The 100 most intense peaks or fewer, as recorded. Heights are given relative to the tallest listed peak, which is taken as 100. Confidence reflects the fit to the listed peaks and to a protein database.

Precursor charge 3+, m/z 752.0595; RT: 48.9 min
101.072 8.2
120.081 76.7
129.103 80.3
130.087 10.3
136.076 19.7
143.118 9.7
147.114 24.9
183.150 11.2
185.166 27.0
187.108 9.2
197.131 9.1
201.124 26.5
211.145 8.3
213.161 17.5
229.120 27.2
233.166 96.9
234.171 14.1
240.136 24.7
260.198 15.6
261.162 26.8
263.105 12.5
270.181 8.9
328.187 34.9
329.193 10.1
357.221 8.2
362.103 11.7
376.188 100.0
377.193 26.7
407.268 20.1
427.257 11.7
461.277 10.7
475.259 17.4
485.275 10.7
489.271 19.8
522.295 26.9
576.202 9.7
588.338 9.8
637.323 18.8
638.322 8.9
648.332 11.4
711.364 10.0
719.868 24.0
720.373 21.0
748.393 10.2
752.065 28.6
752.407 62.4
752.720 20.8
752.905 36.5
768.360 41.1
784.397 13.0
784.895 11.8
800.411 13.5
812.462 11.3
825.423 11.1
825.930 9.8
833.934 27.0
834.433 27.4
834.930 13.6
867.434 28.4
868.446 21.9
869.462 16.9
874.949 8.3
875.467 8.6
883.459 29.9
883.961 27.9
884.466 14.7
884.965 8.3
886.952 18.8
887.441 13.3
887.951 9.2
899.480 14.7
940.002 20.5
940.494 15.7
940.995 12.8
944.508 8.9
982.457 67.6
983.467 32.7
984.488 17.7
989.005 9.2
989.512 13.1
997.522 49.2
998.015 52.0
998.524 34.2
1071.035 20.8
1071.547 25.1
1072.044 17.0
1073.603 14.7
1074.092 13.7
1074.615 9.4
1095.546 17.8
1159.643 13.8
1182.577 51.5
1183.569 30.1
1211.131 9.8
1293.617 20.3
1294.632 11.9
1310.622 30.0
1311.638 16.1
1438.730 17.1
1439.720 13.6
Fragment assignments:
| m/z | ion |
|---|---|
| 376.19 | b_3 |
| 233.17 | a_2 |
| 129.10 | y_1-18 |
| 120.08 | immonium F |
| 982.46 | y_8 |
| 1182.58 | y_10 |
| 997.52 | y_17^2 |
| 768.36 | y_6 |
| 328.19 | int(DLV) |
| 983.47 | y_8 isotope |
| 883.46 | y_15^2 |
| 752.07 | precursor^3 |
| 867.43 | y_7 |
| 883.96 | y_15^2 isotope |
| 834.43 | y_14^2 isotope |
| 229.12 | int(DL) |
| 185.17 | int(LV-28) |
| 833.93 | y_14^2 |
| 522.30 | y_4 |
| 261.16 | b_2 |
| 377.19 | b_3 isotope |
| 201.12 | int(SI) |
| 147.11 | y_1 |
| 719.87 | y_12^2 |
| 720.37 | y_12^2 isotope |
| 940.00 | y_16^2 |
| 1293.62 | y_11-17 |
| 407.27 | y_3 |
| 489.27 | b_4 |
| 637.32 | y_5 |
| 1095.55 | y_9 |
| 213.16 | int(LV) |
| 475.26 | int(FDLV) |
| 1438.73 | y_12 |
| 260.20 | y_2 |
| 884.47 | y_15^2 2nd isotope |
| 234.17 | a_2 isotope |
| 1159.64 | b_10 |
| 834.93 | y_14^2 2nd isotope |
| 784.40 | y_13^2 |
| 263.11 | int(FD) |
| 1294.63 | y_11-17 isotope |
| 784.90 | y_13^2 isotope |
| 427.26 | int(DLVV) |
| 362.10 | int(MDD) |
| 485.28 | int(VEKQ) |
| 461.28 | a_4 |
| 130.09 | y_1-17 |
| 329.19 | int(DLV) isotope |
| 711.36 | y_12-17^2 |
| 588.34 | b_5 |
| 638.32 | y_5 isotope |
| 874.95 | y_15-17^2 |
| 884.97 | y_15^2 3rd isotope |
| 101.07 | immonium Q |
Ranking:
1. IFDLVVEKQSIDVMDDFLK: 90%
Modifications: none | Chemical formula: C103H164N22O32S | Calculated monoisotopic mass: 2253.1603 Da | Mass error: -1.6 ppm | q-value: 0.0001 | Protein match: Uncharacterized protein (SAMN02745219_03056, A0A1M6L4V5) | Order taken from the database: I1-F2, K8-Q9

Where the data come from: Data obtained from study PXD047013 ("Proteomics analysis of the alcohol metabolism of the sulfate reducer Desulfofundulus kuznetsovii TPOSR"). The sample analysed here came from Desulfofundulus sp. TPOSR. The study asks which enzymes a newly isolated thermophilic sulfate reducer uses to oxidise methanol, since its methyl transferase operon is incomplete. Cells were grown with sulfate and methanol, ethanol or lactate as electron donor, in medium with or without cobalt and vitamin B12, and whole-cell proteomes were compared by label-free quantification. Experimental condition: strain: TPOSR (DSM 110707); genome: GCF_011393055.1; material: cells; treatment: lactate (20 mM) as electron donor; time: mid-exponential phase. The sample was digested using trypsin. Fragmentation: HCD; instrument: Orbitrap Exploris 480.